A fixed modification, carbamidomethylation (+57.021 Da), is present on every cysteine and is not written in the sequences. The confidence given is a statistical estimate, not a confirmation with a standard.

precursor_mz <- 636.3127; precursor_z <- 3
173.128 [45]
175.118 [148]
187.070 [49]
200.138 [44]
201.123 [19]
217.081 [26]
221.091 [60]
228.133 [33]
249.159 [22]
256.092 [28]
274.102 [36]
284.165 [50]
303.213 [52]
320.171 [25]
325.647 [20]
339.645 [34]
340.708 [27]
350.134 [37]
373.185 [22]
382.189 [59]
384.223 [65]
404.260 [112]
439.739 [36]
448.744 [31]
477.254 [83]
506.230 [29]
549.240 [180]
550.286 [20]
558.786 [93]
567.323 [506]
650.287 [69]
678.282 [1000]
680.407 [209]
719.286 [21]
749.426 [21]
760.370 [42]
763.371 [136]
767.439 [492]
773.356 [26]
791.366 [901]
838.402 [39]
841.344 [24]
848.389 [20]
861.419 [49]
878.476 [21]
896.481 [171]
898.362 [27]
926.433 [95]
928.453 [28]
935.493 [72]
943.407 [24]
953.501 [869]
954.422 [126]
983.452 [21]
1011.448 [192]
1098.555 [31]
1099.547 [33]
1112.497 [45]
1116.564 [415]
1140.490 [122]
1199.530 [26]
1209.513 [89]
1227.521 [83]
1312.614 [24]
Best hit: YRGGDEIYGESIYTKR 99%
Elemental formula: C84H127N23O28
Theoretical neutral mass: 1905.9221 Da
Precursor error: -3.0 ppm
Explained intensity: 93%
Bonds covered: 12 of 15
Protein match: TonB-dependent receptor, plug (Fjoh_0928, A5FLE9)
Location: 330-345
Measured neutral mass: 1905.916 Da
Order not shown by the fragments: Y1-R2, G3-D5
Fragment matches:
ion	m/z
y1 +R	175.12
y2 +K	303.21
y3 +T	404.26
y4 +Y	567.32
y4^2+	284.17
y5 +I	680.41
y5^2+	340.71
y6 +S	767.44
y6^2+	384.22
y7 +E	896.48
y7^2+	448.74
y8 +G	953.50
y8^2+	477.25
y9 +Y	1116.56
y9^2+	558.79
b2 +YR	320.17
b5 +GGD	549.24
b6 +E	678.28
b6^2+	339.65
b7 +I	791.37
b8 +Y	954.42
b9 +G	1011.45
b9^2+	506.23
b10 +E	1140.49
b11 +S	1227.52
y6-18	749.43
y7-18	878.48
y7-18^2+	439.74
y8-18	935.49
y9-18	1098.56
y9-17	1099.55
b7-18	773.36
b11-18	1209.51
a6	650.29
a7	763.37
a8	926.43
a9	983.45
a10	1112.50
a11	1199.53
int(SI-28)	173.13
int(GE)	187.07
int(SI)	201.12
int(ES)	217.08
int(YG)	221.09
int(GES-18)	256.09
int(GES)	274.10
int(YGE)	350.13

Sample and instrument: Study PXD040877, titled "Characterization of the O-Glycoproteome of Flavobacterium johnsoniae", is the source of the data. The sample analysed here came from Flavobacterium johnsoniae UW101. Experimental condition: strain: UW101; extract: SDS-PAGE gel bands, trypsin digest. enzyme=trypsin. MS used: Orbitrap Fusion Lumos.